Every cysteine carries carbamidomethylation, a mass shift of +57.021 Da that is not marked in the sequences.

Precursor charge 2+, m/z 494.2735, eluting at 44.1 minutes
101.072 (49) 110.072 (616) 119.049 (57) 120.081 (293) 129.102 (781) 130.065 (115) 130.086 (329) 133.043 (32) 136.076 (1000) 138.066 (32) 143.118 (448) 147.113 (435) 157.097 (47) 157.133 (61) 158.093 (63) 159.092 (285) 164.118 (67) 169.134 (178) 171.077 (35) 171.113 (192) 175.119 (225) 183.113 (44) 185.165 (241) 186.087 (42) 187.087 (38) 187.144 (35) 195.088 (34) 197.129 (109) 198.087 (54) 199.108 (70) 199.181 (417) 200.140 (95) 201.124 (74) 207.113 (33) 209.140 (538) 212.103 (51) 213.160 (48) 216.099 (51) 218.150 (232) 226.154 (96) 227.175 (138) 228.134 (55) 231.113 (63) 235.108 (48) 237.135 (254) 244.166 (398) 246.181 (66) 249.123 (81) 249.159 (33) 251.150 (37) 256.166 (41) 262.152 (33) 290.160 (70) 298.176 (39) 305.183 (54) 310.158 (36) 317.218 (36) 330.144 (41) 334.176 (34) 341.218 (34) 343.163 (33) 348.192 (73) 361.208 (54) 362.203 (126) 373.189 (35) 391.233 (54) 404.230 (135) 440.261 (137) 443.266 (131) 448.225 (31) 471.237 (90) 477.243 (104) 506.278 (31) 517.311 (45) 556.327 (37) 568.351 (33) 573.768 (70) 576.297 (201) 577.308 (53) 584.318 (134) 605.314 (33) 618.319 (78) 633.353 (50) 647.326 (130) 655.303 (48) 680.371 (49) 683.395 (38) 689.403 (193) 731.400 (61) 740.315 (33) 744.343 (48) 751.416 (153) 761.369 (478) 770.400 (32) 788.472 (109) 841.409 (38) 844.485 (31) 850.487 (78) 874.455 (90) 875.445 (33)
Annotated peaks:
110.072,imm H
129.102,y1-H2O
130.086,y1-NH3
136.076,imm Y
147.113,y1
159.092,imm W
200.140,y2-H2O
201.124,y2-NH3
209.140,a2
218.150,y2
237.135,b2
290.160,b3-H2O
334.176,int(VAY)
348.192,int(AYL)
404.230,y3
471.237,b4
517.311,y4
556.327,a5
584.318,b5
680.371,y5
751.416,y6
770.400,b6
850.487,y7
Interpretation: HVAYLWAK
Conf.: 99%
Lower-ranked matches: none
Modified residues: none
Chemical formula: C49H70N12O10
Precursor error: -1.4 ppm
Share of listed intensity explained: 44%
Bond coverage: 7 of 7

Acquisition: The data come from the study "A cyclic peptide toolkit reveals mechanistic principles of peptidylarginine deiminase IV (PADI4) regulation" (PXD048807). This one is from Mus musculus. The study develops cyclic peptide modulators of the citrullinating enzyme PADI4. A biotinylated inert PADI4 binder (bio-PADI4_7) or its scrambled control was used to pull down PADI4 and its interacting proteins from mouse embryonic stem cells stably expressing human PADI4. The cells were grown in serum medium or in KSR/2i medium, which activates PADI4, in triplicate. Sample details: strain: E14 mouse embryonic stem cells; material: cell lysate; genotype: stable expression of human PADI4; extract: cyclic peptide pull-down. Peptides were generated by digestion with trypsin. Note that the data were acquired on Q Exactive with HCD fragmentation.